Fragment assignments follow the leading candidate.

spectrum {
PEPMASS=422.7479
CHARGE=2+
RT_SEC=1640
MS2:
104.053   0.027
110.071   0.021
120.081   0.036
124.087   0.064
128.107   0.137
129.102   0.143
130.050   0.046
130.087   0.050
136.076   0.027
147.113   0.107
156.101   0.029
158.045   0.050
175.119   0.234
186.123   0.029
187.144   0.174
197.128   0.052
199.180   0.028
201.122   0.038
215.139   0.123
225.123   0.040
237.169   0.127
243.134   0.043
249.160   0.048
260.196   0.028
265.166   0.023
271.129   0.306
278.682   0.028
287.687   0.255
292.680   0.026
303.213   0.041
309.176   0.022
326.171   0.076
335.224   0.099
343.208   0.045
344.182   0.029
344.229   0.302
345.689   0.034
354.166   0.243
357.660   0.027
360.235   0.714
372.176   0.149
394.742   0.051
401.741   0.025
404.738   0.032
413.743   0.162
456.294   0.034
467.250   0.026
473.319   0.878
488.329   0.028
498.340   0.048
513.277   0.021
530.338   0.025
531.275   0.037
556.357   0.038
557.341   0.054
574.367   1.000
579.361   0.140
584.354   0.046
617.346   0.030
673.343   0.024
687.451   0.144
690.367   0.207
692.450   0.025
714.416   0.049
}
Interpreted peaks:
| m/z | ion |
|---|---|
| 175.119 | y1 +R |
| 303.213 | y2 +K |
| 360.235 | y3 +G |
| 473.319 | y4 +L |
| 574.367 | y5 +T |
| 287.687 | y5++ |
| 687.451 | y6 +L |
| 344.229 | y6++ |
| 158.045 | b1 +(ac)-D |
| 271.129 | b2 +L |
| 372.176 | b3 +T |
| 343.208 | y3-NH3 |
| 456.294 | y4-NH3 |
| 556.357 | y5-H2O |
| 557.341 | y5-NH3 |
| 278.682 | y5-H2O++ |
| 335.224 | y6-H2O++ |
| 354.166 | b3-H2O |
| 467.250 | b4-H2O |
| 130.050 | a1 |
| 243.134 | a2 |
| 344.182 | a3 |
| 413.743 | precursor-H2O++ |
| 186.123 | GK internal |
| 187.144 | LT-CO internal |
| 197.128 | LT-H2O internal |
| 215.139 | LT internal |
Possible identities:
1. (ac)-DLTLGKR | 0.90
Mods: acetylation on the N-terminus | Bonds covered: 6 of 6 | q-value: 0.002 | Neutral mass: 843.481 Da | Order taken from the database: none

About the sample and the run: Sample details: run type: standard; material: synthetic tryptic peptide pool. Data were collected with HCD fragmentation on Orbitrap Fusion ETD. Origin: chemical peptide synthesis.